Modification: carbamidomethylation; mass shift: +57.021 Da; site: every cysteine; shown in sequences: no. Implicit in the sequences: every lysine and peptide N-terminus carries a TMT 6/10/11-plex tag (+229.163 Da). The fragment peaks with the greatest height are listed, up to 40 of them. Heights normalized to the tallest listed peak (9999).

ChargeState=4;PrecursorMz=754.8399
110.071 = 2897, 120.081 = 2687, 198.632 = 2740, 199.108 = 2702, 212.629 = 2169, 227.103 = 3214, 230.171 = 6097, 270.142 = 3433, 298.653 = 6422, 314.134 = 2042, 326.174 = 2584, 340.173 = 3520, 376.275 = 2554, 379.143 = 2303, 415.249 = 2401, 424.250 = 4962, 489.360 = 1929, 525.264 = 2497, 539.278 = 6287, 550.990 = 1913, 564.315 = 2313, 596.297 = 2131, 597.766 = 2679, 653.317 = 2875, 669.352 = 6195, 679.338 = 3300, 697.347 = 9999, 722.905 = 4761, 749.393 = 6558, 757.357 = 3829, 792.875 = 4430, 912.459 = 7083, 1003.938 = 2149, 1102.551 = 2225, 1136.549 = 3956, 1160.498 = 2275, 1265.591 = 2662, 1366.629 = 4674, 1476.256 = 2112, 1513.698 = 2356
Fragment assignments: 564.315 = y4, 749.393 = y6, 912.459 = y7, 525.264 = y8 2+, 1136.549 = y9, 1265.591 = y10, 1366.629 = y11, 1513.698 = y12, 757.357 = y12 2+, 792.875 = y13 2+, 1003.938 = y16 2+, 1160.498 = y19 2+, 424.250 = b2, 212.629 = b2 2+, 539.278 = b3, 270.142 = b3 2+, 596.297 = b4, 298.653 = b4 2+, 697.347 = b5, 679.338 = b5-H2O, 340.173 = b5-H2O 2+, 669.352 = a5, 199.108 = int. TP, 227.103 = int. PE, 314.134 = int. PES, 379.143 = int. CFA, 110.071 = imm(H), 120.081 = imm(F), 230.171 = intact tag
Likeliest peptide: GHDGTPESDCFAFTESHYNAELFR
Assignment confidence: very strong
Could also be: none
Theoretical neutral mass: 3015.3296 Da
Precursor mass error: +0.3 ppm
Intensity explained: 80%
Bond coverage: 14 of 23
Source protein: RAB GTPase activating protein 1 (RABGAP1, A0ABI7XEE2)
Species: Felis catus

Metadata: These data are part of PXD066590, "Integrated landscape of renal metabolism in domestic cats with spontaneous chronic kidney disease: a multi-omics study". Sampled organism(s): Felis catus. The sample: material: kidney medulla. Proteins were digested with trypsin. Instrument = Orbitrap Fusion Lumos.